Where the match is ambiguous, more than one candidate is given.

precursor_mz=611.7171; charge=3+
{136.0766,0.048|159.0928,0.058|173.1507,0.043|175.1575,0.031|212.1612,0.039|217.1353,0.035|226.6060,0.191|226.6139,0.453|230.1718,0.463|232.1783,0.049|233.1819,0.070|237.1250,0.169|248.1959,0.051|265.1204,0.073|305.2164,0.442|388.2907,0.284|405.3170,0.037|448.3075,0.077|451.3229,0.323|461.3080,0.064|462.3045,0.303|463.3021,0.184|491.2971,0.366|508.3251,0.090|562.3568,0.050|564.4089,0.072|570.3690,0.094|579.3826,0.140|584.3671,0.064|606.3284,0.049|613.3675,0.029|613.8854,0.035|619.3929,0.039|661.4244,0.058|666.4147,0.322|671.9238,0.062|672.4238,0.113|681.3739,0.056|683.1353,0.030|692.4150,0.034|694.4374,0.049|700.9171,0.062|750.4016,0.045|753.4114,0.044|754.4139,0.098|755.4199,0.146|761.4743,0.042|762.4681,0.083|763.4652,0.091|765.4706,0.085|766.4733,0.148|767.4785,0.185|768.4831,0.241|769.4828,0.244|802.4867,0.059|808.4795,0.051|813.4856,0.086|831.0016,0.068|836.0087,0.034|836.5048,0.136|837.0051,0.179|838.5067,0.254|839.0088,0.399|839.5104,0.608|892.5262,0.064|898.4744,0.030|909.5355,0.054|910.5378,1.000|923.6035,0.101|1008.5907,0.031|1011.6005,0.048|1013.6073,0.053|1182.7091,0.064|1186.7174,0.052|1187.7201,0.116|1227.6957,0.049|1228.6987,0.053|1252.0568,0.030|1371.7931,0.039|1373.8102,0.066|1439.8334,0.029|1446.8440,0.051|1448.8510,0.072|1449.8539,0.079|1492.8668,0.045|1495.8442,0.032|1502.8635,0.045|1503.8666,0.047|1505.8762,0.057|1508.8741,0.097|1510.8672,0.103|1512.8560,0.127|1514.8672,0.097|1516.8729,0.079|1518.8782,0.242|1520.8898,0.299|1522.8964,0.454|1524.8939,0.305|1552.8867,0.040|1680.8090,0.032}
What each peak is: 451.3229 y1, 579.3826 y2, 666.4147 y3, 813.4856 y4, 910.5378 y5, 671.9238 y6(2+), 491.2971 b1, 923.6035 b2, 462.3045 b2(2+), 584.3671 b4(2+), 562.3568 y2-17, 892.5262 y5-18, 463.3021 a1, 159.0928 W immonium, 305.2164 intact tag
Putative peptide: (tmtpro)-WK(tmtpro)PFSQK(tmtpro)
Est. probability: 0.99
Modified residues: a TMTpro tag on the N-terminus, a TMTpro tag on K2 and a TMTpro tag on K7 | Chemical formula: C69[13C]21H140N14[15N]6O19 | Matched intensity: 28% | Backbone bonds with an ion: 6 of 6 | Observed mass: 1832.129 Da | Order not fixed by the main ion series: none

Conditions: The sample was sourced from Mus musculus. The digest was prepared with trypsin. The mass spectrometer used was Orbitrap Exploris 480, with HCD as the fragmentation method.